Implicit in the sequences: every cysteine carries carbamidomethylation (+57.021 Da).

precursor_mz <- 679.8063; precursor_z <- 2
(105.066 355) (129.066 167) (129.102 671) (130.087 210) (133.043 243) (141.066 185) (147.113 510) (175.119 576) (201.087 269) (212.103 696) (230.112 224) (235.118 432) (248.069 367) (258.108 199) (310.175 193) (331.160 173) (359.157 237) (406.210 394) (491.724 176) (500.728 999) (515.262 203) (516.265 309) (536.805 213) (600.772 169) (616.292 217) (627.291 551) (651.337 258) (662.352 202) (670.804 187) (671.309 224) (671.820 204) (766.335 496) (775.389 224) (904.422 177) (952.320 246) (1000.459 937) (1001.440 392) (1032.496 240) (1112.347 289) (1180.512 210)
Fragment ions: int(AG) 129.07, y1-H2O 129.10, y1-NH3 130.09, b2-H2O 141.07, y1 147.11, int(AE) 201.09, b3-H2O 212.10, b3 230.11, int(PH) 235.12, a4 331.16, b4 359.16, y4 406.21, y10-H2O 2+ 491.72, y10 2+ 500.73, y12 2+ 600.77, precursor-H2O 2+ 670.80, precursor-H2O 2+ isotope 671.31, y8 766.34, y10 1000.46
Putative peptide: GTAEPHSASDAGMK (90%)
Mods: none
Molecular formula: C54H87N17O22S
Error: +3.5 ppm
Bond coverage: 6 of 13
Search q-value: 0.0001
From protein: Lysophosphatidylserine lipase ABHD12 (Abhd12, Q99LR1)
Species: Mus musculus
Precursor neutral mass: 1357.598 Da
Order not fixed by the main ion series: G1-T2, P5-H6, S7-D10, A11-M13

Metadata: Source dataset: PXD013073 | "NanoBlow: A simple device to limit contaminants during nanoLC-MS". Species of origin: Mus musculus. Sample conditions: material: brain tryptic digest; dose: 100 ng peptide injected. Protein digestion was performed with trypsin. Fragmentation: HCD; instrument: Q Exactive.